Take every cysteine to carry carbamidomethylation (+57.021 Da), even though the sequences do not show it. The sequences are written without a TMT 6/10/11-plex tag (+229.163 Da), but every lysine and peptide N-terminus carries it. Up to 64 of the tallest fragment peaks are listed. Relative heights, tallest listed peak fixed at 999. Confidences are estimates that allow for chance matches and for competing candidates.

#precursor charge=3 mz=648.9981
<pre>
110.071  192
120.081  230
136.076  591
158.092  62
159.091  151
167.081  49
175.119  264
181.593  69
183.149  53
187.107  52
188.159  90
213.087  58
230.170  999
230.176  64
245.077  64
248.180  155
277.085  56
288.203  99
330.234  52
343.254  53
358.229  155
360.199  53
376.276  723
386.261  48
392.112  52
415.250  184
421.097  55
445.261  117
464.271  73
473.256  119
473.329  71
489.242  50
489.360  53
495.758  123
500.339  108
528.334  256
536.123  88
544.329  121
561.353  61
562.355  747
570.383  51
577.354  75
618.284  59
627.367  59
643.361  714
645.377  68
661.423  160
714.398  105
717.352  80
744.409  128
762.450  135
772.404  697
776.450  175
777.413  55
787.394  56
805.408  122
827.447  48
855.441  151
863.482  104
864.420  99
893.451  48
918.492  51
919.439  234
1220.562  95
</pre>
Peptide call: QGLDEM(+15.99)YSDVWK
Match confidence: 0.99
Not ruled out: -
Modifications: oxidation on M6; Calculated monoisotopic mass: 1943.9705 Da; Precursor mass error: +1.0 ppm; Backbone bonds with an ion: 11 of 11; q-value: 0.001; Measured neutral mass: 1943.972 Da
Peak labels: 136.076 = imm. Y, 159.091 = imm. W, 230.170 = whole tag, 245.077 = internal-DE, 277.085 = internal-EM(+15.99), 330.234 = a1, 358.229 = b1, 376.276 = y1, 392.112 = internal-DEM(+15.99), 415.250 = b2, 500.339 = a3, 528.334 = b3, 562.355 = y2, 643.361 = b4, 661.423 = y3, 744.409 = a5, 772.404 = b5, 776.450 = y4, 855.441 = b6-CH4SO, 863.482 = y5, 919.439 = b6, 1220.562 = b9-CH4SO

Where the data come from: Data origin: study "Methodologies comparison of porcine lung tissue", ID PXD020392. The biological material was derived from Sus scrofa domesticus. The sample: material: lung tissue; tmt mix: control and hydrogen sulfide inhalation lung samples; fraction: fraction 4. The protease used was trypsin. Mass spectrometer: Orbitrap Fusion Lumos. Fragmentation method: HCD.